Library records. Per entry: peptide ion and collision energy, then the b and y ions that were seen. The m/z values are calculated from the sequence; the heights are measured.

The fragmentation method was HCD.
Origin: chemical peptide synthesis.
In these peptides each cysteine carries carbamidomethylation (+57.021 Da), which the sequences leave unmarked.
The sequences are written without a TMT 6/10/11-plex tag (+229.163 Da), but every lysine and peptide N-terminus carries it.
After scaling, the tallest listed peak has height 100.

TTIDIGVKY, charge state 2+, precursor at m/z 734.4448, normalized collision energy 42
- {331.218, 44} [b1]
- {432.266, 43} [b2]
- {539.339, 32} [y2]
- {545.350, 12} [b3]
- {638.407, 9} [y3]
- {643.908, 3} [b8++]
- {660.377, 100} [b4]
- {695.429, 26} [y4]
- {773.461, 13} [b5]
- {808.513, 22} [y5]
- {830.482, 29} [b6]
- {923.540, 10} [y6]
- {929.551, 8} [b7]
- {1036.624, 3} [y7]
- {1137.672, 3} [y8]

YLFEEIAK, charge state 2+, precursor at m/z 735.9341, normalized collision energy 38
- {376.276, 63} [y1]
- {393.234, 100} [b1]
- {447.313, 59} [y2]
- {506.318, 68} [b2]
- {560.397, 37} [y3]
- {653.386, 30} [b3]
- {689.440, 35} [y4]
- {782.429, 32} [b4]
- {818.482, 29} [y5]
- {911.471, 63} [b5]
- {965.551, 41} [y6]
- {1024.555, 27} [b6]
- {1078.635, 34} [y7]
- {1095.592, 18} [b7]

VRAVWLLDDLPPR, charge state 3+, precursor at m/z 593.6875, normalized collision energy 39
- {175.119, 14} [y1]
- {185.116, 1} [y3++]
- {243.174, 6} [b2++]
- {272.172, 8} [y2]
- {278.692, 3} [b3++]
- {328.226, 5} [b4++]
- {329.239, 2} [b1]
- {369.224, 29} [y3]
- {421.266, 19} [b5++]
- {477.808, 25} [b6++]
- {482.309, 86} [y4]
- {534.350, 12} [b7++]
- {556.377, 2} [b3]
- {591.863, 32} [b8++]
- {597.336, 17} [y5]
- {649.377, 100} [b9++]
- {655.445, 4} [b4]
- {705.919, 10} [b10++]
- {712.362, 15} [y6]
- {825.446, 13} [y7]
- {841.525, 6} [b5]
- {938.531, 4} [y8]
- {954.609, 4} [b6]
- {1124.610, 2} [y9]
- {1297.747, 3} [b9]

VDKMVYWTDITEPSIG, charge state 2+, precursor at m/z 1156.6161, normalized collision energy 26
- {189.123, 2} [y2]
- {276.155, 1} [y3]
- {373.208, 38} [y4]
- {444.266, 4} [b2]
- {502.251, 3} [y5]
- {603.298, 2} [y6]
- {716.383, 1} [y7]
- {741.415, 2} [b8++]
- {798.928, 21} [b9++]
- {855.470, 20} [b10++]
- {905.994, 17} [b11++]
- {970.516, 100} [b12++]
- {1019.042, 5} [b13++]
- {1031.632, 5} [b5]
- {1062.558, 14} [b14++]
- {1119.100, 11} [b15++]
- {1194.696, 4} [b6]
- {1380.775, 3} [b7]
- {1481.823, 1} [b8]
- {1596.850, 2} [b9]
- {1709.934, 2} [b10]
- {1810.981, 1} [b11]
- {1940.024, 4} [b12]

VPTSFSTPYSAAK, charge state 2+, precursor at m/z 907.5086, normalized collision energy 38
- {329.239, 100} [b1]
- {376.276, 31} [y1]
- {426.291, 2} [b2]
- {447.313, 23} [y2]
- {518.350, 13} [y3]
- {527.339, 4} [b3]
- {605.382, 16} [y4]
- {614.371, 6} [b4]
- {761.440, 4} [b5]
- {768.445, 3} [y5]
- {848.472, 5} [b6]
- {865.498, 43} [y6]
- {949.519, 5} [b7]
- {966.546, 5} [y7]
- {1053.578, 6} [y8]
- {1200.646, 2} [y9]
- {1287.678, 2} [y10]
- {1388.726, 1} [y11]
- {1485.779, 8} [y12]

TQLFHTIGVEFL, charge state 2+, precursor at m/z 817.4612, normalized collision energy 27
- {132.102, 2} [y1]
- {279.170, 5} [y2]
- {408.213, 3} [y3]
- {459.276, 2} [b2]
- {479.271, 23} [b6++]
- {535.813, 13} [b7++]
- {564.324, 50} [b8++]
- {572.361, 3} [b3]
- {613.858, 48} [b9++]
- {677.387, 4} [y6]
- {678.380, 100} [b10++]
- {719.429, 9} [b4]
- {751.914, 50} [b11++]
- {778.435, 2} [y7]
- {856.488, 13} [b5]
- {915.493, 2} [y8]
- {957.536, 7} [b6]
- {1070.620, 8} [b7]
- {1127.641, 2} [b8]
- {1226.709, 3} [b9]

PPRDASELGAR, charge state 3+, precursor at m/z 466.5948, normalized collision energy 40
- {175.119, 100} [y1]
- {246.156, 6} [y2]
- {290.692, 6} [b3++]
- {303.178, 37} [y3]
- {348.206, 93} [b4++]
- {383.724, 6} [b5++]
- {416.262, 55} [y4]
- {427.240, 17} [b6++]
- {491.761, 72} [b7++]
- {536.281, 4} [y10++]
- {545.304, 21} [y5]
- {548.303, 14} [b8++]
- {576.814, 30} [b9++]
- {612.333, 7} [b10++]
- {632.336, 37} [y6]
- {695.404, 7} [b4]
- {703.373, 61} [y7]
- {818.400, 21} [y8]
- {853.473, 4} [b6]
- {982.516, 14} [b7]
- {1152.621, 3} [b9]

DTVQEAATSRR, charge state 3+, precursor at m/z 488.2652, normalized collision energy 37
- {166.114, 1} [y2++]
- {175.119, 50} [y1]
- {209.630, 4} [y3++]
- {260.154, 6} [y4++]
- {295.672, 9} [y5++]
- {331.191, 51} [y6++]
- {345.197, 20} [b1]
- {395.712, 6} [y7++]
- {418.252, 18} [y3]
- {446.245, 82} [b2]
- {459.741, 8} [y8++]
- {509.275, 7} [y9++]
- {519.300, 14} [y4]
- {545.313, 100} [b3]
- {559.799, 34} [y10++]
- {590.337, 16} [y5]
- {644.838, 14} [b10++]
- {661.374, 12} [y6]
- {673.372, 46} [b4]
- {790.417, 6} [y7]
- {802.414, 28} [b5]
- {873.452, 7} [b6]
- {918.475, 3} [y8]
- {944.489, 4} [b7]

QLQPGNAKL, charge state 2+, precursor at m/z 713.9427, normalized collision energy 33
- {358.229, 46} [b1]
- {471.313, 38} [b2]
- {489.360, 8} [y2]
- {599.371, 92} [b3]
- {648.395, 31} [b8++]
- {828.514, 100} [y6]
- {956.573, 15} [y7]
- {1069.657, 15} [y8]

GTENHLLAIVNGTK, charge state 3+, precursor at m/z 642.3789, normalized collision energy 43
- {287.192, 2} [b1]
- {376.276, 18} [y1]
- {384.696, 100} [b5++]
- {388.239, 3} [b2]
- {441.238, 34} [b6++]
- {477.323, 5} [y2]
- {497.780, 16} [b7++]
- {517.282, 14} [b3]
- {533.298, 8} [b8++]
- {534.345, 17} [y3]
- {631.325, 98} [b4]
- {648.388, 22} [y4]
- {747.456, 16} [y5]
- {768.384, 20} [b5]
- {860.540, 5} [y6]
- {931.577, 5} [y7]
- {1044.661, 3} [y8]

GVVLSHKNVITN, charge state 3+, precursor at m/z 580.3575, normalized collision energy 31
- {133.061, 40} [y1]
- {234.108, 80} [y2]
- {347.193, 20} [y3]
- {386.260, 10} [b2]
- {411.755, 40} [b6++]
- {459.285, 40} [y6++]
- {485.328, 50} [b3]
- {527.814, 20} [y7++]
- {590.384, 100} [b7++]
- {598.413, 50} [b4]
- {647.406, 60} [b8++]
- {685.445, 60} [b5]
- {696.940, 90} [b9++]
- {753.482, 70} [b10++]
- {917.562, 10} [y6]

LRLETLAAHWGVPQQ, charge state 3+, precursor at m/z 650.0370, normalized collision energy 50
- {147.076, 28} [y1]
- {250.181, 7} [b2++]
- {275.135, 11} [y2]
- {343.254, 22} [b1]
- {371.245, 14} [b4++]
- {372.188, 20} [y3]
- {421.768, 26} [b5++]
- {478.311, 55} [b6++]
- {499.355, 13} [b2]
- {513.829, 100} [b7++]
- {549.348, 58} [b8++]
- {612.439, 5} [b3]
- {617.877, 4} [b9++]
- {739.427, 3} [b11++]
- {741.482, 14} [b4]
- {842.530, 15} [b5]
- {955.614, 29} [b6]
- {1026.651, 56} [b7]
- {1097.688, 44} [b8]
- {1234.747, 4} [b9]

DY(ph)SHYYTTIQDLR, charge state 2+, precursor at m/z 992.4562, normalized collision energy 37
- {175.119, 28} [y1]
- {288.203, 100} [y2]
- {345.197, 23} [b1]
- {403.230, 4} [y3]
- {531.289, 5} [y4]
- {569.726, 3} [b6++]
- {588.227, 7} [b2]
- {644.373, 4} [y5]
- {675.259, 5} [b3]
- {745.420, 5} [y6]
- {812.318, 16} [b4]
- {846.468, 6} [y7]
- {975.381, 9} [b5]
- {1009.531, 10} [y8]
- {1138.444, 5} [b6]
- {1172.595, 8} [y9]
- {1309.654, 4} [y10]
- {1396.686, 3} [y11]
- {1696.709, 4} [b11]

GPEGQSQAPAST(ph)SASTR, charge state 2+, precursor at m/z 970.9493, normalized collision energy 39
- {175.119, 23} [y1]
- {276.167, 4} [y2]
- {287.192, 28} [b1]
- {363.199, 9} [y3]
- {384.244, 2} [b2]
- {434.236, 9} [y4]
- {513.287, 29} [b3]
- {521.268, 38} [y5]
- {570.308, 13} [b4]
- {698.367, 18} [b5]
- {785.399, 15} [b6]
- {913.458, 100} [b7]
- {984.495, 48} [b8]
- {1152.585, 11} [b10]
- {1239.617, 3} [b11]